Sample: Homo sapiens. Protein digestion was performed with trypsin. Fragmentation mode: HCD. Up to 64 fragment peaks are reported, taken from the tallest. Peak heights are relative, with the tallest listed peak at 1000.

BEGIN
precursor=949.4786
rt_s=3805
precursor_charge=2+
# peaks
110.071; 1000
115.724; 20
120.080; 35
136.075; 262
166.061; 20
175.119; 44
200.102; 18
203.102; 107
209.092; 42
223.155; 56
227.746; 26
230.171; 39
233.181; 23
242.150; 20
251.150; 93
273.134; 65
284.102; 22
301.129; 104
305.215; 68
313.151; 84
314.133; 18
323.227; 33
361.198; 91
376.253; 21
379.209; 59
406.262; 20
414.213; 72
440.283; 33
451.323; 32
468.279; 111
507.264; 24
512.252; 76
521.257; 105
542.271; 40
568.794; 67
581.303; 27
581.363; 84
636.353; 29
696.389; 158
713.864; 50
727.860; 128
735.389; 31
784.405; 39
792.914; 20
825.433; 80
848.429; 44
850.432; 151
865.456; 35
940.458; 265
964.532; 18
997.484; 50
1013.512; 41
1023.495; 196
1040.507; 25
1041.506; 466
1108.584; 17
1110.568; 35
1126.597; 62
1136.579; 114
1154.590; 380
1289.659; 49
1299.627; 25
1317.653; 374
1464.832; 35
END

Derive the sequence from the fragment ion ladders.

Charge 2+ and m/z 949.4786 put the neutral mass of the precursor at 1896.943 Da.

b series from the N-terminal end, starting value H+ (1.007):
b1 468.279: +467.272 = Y with the terminal +304.21
b2 581.363: +113.084 = L/I
b3 696.389: +115.026 = D
b4 825.433: +129.044 = E
b5 940.458: +115.025 = D
b6 1041.506: +101.048 = T
b7 1154.590: +113.084 = L/I
b8 1317.653: +163.063 = Y
Interval from the last b ion to the full peptide (MH+ less H2O): 562.29 = residues left unassigned

Combined: [TMTpro]-YLDEDTLY[562.29 Da]. These steps give only the mass of each gap. L stands for leucine or isoleucine, which have the same mass.

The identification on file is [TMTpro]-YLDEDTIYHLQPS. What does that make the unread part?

- HLQPS: calculated 562.286, observed 562.29
Peptide mass: 1896.943 Da (calculated).

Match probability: 99%
Annotated peaks: y2 +PS (203.102), y5 +HLQ (581.303), b1 +[TMTpro]-Y (468.279), b2 +L (581.363), b3 +D (696.389), b4 +E (825.433), b5 +D (940.458), b6 +T (1041.506), b7 +I (1154.590), b8 +Y (1317.653), b9^2 +H (727.860), b10^2 +L (784.405), b11^2 +Q (848.429), y3-H2O (313.151), y3-NH3 (314.133), b6-H2O (1023.495), b7-H2O (1136.579), a1 (440.283), a6 (1013.512), a7 (1126.597), a8 (1289.659), int. HL-CO (223.155), int. LQ (242.150), int. HL (251.150), int. YH-CO (273.134), int. YH (301.129), int. HLQ (379.209), int. IYH (414.213), int. YHLQ (542.271), Imm-H (110.071), Imm-Y (136.075), cleaved tag (305.215)